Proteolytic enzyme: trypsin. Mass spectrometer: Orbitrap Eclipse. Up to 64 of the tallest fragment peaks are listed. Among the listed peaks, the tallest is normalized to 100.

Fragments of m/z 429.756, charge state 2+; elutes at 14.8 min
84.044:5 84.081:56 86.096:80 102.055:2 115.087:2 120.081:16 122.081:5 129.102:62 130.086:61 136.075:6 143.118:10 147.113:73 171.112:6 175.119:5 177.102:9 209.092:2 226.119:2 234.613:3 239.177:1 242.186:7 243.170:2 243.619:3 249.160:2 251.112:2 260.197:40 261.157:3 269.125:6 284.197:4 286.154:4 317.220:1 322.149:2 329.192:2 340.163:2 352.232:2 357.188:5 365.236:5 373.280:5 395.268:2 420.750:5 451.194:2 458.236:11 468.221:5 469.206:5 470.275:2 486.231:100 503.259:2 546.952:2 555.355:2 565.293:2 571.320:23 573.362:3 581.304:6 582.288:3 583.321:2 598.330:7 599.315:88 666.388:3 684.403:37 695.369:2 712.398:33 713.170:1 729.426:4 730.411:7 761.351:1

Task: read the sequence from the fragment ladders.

The precursor sits at m/z 429.756 with charge 2+, so the neutral mass is 857.497 Da.

y ladder, starting at 19.018 for water plus a proton, read from the C-terminus:
y1 147.113: +128.095 = K
y2 260.197: +113.084 = L/I
y3 373.280: +113.083 = L/I
y5 573.362: +200.082 = possibly A + E (order not shown)
Beyond the last y ion, up to the whole peptide (MH+): 285.14 = possibly E + R, or V + W (order not shown)

b-ion series, N-terminus onward, starting at 1.007 (a proton):
b2 286.154: +285.147 = possibly E + R, or V + W (order not shown)
b3 357.188: +71.034 = A
b4 486.231: +129.043 = E
b5 599.315: +113.084 = L/I
b6 712.398: +113.083 = L/I
From the last b ion up to MH+ less water: 128.10 = K

That gives (285.147 Da)AELLK; these steps do not settle the rest. L is written for L/I.

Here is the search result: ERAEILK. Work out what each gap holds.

Gap 285.147 -> ER (285.144)
Whole peptide: calculated 857.497 Da, measured 857.497.

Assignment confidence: 99%
Ions assigned:
b4	486.231
b5	599.315
imm. L/I	86.096
y1	147.113
y1-H2O	129.102
y1-NH3	130.086
imm. K-NH3	84.081
y2	260.197
a6	684.403
b6	712.398
a5	571.320
a4	458.236
y2-H2O	242.186
b2-NH3	269.125
b5-H2O	581.304
y6²⁺	365.236
imm. E-H2O	84.044
b4-H2O	468.221
y3	373.280
p-H2O²⁺	420.750
b3	357.188
b4-NH3	469.206
b2	286.154
b4-H2O²⁺	234.613
y5	573.362
b4²⁺	243.619
b5-NH3	582.288
a3	329.192
b3-NH3	340.163
a1	102.055
y2-NH3	243.170
b6-NH3	695.369
RAEI internal	470.275
y5-H2O	555.355